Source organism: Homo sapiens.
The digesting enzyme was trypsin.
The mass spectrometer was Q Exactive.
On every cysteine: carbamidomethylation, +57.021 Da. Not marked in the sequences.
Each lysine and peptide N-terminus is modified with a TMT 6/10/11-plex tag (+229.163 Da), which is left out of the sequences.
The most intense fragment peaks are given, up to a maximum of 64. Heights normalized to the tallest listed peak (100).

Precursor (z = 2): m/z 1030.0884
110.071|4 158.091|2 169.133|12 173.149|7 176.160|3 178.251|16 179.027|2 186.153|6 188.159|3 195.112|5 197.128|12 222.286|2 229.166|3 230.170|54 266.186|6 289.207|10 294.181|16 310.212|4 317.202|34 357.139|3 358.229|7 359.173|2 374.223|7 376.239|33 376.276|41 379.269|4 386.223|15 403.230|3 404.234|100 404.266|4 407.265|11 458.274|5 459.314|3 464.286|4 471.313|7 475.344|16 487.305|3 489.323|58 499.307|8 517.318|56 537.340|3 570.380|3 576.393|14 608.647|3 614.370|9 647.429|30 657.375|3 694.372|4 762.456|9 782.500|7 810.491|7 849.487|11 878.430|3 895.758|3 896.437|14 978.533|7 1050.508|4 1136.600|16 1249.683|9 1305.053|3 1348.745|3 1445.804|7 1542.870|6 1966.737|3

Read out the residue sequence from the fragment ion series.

Precursor m/z = 1030.0884, charge = 2+, neutral mass = 2058.162 Da.

Stepping through the y ions from the C-terminus, beginning from water plus a proton (19.018):
y1 376.276: +357.258 = K(+229.16)
y2 475.344: +99.068 = V
y3 576.393: +101.049 = T
y4 647.429: +71.036 = A
y5 762.456: +115.027 = D
y6 849.487: +87.031 = S
y7 978.533: +129.046 = E
y9 1136.600: +158.067 = a gap consistent with A + S, or G + T
y10 1249.683: +113.083 = L/I
y11 1348.745: +99.062 = V
y12 1445.804: +97.059 = P
y13 1542.870: +97.066 = P
What remains between the final y ion and the whole peptide (MH+)? 516.30 = a gap consistent with M + R, or T + W, after taking off the terminal +229.16

b fragments, read from the N-terminus, starting with one proton (1.007):
b1 317.202: +316.195 = S with the terminal +229.16
b2 404.234: +87.032 = S
b3 517.318: +113.084 = L/I
b4 614.370: +97.052 = P
b6 810.491: +196.121 = a gap consistent with P + V

These steps get as far as SSLPPVL{158.067}ESDATVK, leaving the gaps open. L = Leu or Ile.

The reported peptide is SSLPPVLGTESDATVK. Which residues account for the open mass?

- GT: calculated 158.069, observed 158.067
Total: 2058.161 Da calculated, 2058.162 Da from the precursor.

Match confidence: firm
Fragment matches: {"169.133": "internal PV-CO", "195.112": "internal PP", "197.128": "internal PV", "230.170": "tag ion", "289.207": "a1", "294.181": "internal PPV", "310.212": "internal PVL", "317.202": "b1", "376.239": "a2", "376.276": "y1", "386.223": "b2-H2O", "404.234": "b2", "407.265": "internal LPPV", "464.286": "internal PPVLG", "475.344": "y2", "489.323": "a3", "499.307": "b3-H2O", "517.318": "b3", "576.393": "y3", "614.370": "b4", "647.429": "y4", "762.456": "y5", "782.500": "a6", "810.491": "b6", "849.487": "y6", "978.533": "y7", "1136.600": "y9", "1249.683": "y10", "1348.745": "y11", "1445.804": "y12", "1542.870": "y13"}